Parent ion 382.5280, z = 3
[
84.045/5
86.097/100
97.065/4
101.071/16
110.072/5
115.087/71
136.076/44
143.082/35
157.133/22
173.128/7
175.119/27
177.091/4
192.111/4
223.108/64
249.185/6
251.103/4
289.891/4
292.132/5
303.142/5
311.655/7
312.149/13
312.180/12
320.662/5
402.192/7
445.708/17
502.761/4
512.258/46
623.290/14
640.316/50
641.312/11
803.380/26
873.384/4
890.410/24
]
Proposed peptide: AALSYQEAHR (almost certain)
Elemental formula: C49H76N16O16; Calculated mass: 1144.5625 Da; Precursor error: -0.3 ppm; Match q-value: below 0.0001
Identified fragments: 86.097 -> L/I immonium | 115.087 -> a2 | 223.108 -> int. SY-CO | 640.316 -> y5 | 512.258 -> y4 | 136.076 -> Y immonium | 143.082 -> b2 | 175.119 -> y1 | 803.380 -> y6 | 890.410 -> y7 | 445.708 -> y7++ | 101.071 -> Q immonium | 623.290 -> y5-NH3 | 312.149 -> y5-NH3++ | 312.180 -> y2 | 402.192 -> y6++ | 311.655 -> y5-H2O++ | 84.045 -> E-H2O immonium | 320.662 -> y5++ | 110.072 -> H immonium | 873.384 -> y7-NH3 | 192.111 -> y3++ | 251.103 -> int. SY

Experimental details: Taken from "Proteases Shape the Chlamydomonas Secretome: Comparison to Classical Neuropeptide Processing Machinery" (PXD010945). The sample comes from Chlamydomonas reinhardtii. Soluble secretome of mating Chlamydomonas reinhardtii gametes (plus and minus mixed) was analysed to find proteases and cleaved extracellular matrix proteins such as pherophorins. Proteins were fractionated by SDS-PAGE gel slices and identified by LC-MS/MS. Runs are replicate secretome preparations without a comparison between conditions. Proteolysis: trypsin. Note that the instrument was Orbitrap Fusion.